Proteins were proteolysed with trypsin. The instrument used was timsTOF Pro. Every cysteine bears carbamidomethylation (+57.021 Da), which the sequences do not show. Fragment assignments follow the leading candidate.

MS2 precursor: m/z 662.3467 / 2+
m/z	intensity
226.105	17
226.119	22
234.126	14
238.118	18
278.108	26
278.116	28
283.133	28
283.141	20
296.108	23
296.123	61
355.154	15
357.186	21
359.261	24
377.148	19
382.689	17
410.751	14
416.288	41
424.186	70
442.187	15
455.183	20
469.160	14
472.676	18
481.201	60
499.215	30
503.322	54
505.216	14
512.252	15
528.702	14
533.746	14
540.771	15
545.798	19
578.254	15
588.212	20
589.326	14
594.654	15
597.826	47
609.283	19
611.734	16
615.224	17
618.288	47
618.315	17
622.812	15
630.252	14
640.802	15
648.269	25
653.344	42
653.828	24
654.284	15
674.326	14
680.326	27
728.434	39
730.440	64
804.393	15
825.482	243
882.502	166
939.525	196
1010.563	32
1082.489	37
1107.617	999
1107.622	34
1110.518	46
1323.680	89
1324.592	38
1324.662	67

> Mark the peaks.
y3 +VLK = 359.261 | y4 +G = 416.288 | y5 +S = 503.322 | y7 +PQ = 728.434 | y8 +P = 825.482 | y9 +G = 882.502 | y10 +G = 939.525 | y11 +A = 1010.563 | y12 +P = 1107.617 | y13²⁺ +S = 597.826 | b5 = 442.187 | b6 +G = 499.215 | y12-NH3²⁺ = 545.798 | b3-H2O = 296.123 | b5-H2O = 424.186 | b6-H2O = 481.201 | b7-H2O = 578.254 | p-H2O²⁺ = 653.344 | p-NH3²⁺ = 653.828 | int PQ = 226.119 | int PAGG = 283.141

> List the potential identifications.
ESPAGGPPQSGVLK - very high, 99%

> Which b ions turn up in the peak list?
b5 and b6.

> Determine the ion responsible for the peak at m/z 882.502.
Identity of m/z 882.502: y9 - the last 9 residues (GPPQSGVLK), charge 1+.

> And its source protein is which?
Tetratricopeptide repeat family protein (CCNA_01479, A0A0H3C7F9), residues 674 to 687.